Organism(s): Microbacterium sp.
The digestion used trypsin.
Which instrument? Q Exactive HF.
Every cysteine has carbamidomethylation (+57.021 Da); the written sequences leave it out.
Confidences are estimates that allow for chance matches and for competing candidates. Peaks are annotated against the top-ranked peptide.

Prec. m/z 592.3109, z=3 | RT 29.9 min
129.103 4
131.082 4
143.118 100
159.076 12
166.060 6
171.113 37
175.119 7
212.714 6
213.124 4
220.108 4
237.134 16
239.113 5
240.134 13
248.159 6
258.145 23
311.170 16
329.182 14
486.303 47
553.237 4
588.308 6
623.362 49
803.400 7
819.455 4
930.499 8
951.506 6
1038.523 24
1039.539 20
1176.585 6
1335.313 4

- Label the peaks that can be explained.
  131.082 internal SA-CO, 143.118 a2, 159.076 internal SA, 171.113 b2, 175.119 y1, 239.113 internal TH, 240.134 b3-H2O, 258.145 b3, 311.170 b4-H2O, 329.182 b4, 486.303 y4, 623.362 y5, 819.455 y7-H2O, 951.506 y8

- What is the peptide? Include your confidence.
  AVSAVATHSNVDHPLTR (near certain)

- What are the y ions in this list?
  y1, y4, y5 and y8.

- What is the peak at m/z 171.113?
  m/z 171.113 is due to b2, that is, the first 2 residues (AV), charge 1+.

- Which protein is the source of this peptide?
  F0F1 ATP synthase subunit gamma (NMQ05_10725, A0ACD4B256, Microbacterium maritypicum), residues 53 to 69.

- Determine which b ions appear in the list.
  b2, b3 and b4.